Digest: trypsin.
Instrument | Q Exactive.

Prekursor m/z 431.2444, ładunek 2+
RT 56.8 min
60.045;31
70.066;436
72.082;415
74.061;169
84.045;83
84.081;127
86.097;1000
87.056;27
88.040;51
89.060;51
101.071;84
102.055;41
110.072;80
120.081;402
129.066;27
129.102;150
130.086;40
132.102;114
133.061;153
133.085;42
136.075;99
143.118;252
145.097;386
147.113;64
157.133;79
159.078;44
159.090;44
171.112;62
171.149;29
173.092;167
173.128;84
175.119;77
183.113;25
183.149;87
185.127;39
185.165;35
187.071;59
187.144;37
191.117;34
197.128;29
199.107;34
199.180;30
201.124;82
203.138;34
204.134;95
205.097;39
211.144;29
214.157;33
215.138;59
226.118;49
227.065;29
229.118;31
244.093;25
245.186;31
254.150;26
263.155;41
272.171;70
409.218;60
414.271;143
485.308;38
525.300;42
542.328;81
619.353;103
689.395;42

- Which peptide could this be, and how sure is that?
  {"TAFGAPIGK": "99%"}

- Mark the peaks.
  immonium P 70.066; a1+ 74.061; immonium K-NH3 84.081; immonium L/I 86.097; int(GA-CO) 101.071; immonium F 120.081; int(GA) 129.066; y1-H2O+ 129.102; y1-NH3+ 130.086; int(IG-CO) 143.118; a2+ 145.097; y1+ 147.113; int(IG) 171.112; b2+ 173.092; int(PI-CO) 183.149; y2+ 204.134; int(FG) 205.097; int(PI) 211.144; int(GAP) 226.118; y6-NH3++ 263.155; y4+ 414.271; y5+ 485.308; y6-NH3+ 525.300; y6+ 542.328; y7+ 689.395

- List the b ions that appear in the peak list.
  b2.

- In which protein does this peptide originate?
  Short-chain specific acyl-CoA dehydrogenase, mitochondrial (acads, Q6AXI7), residues 291 to 299.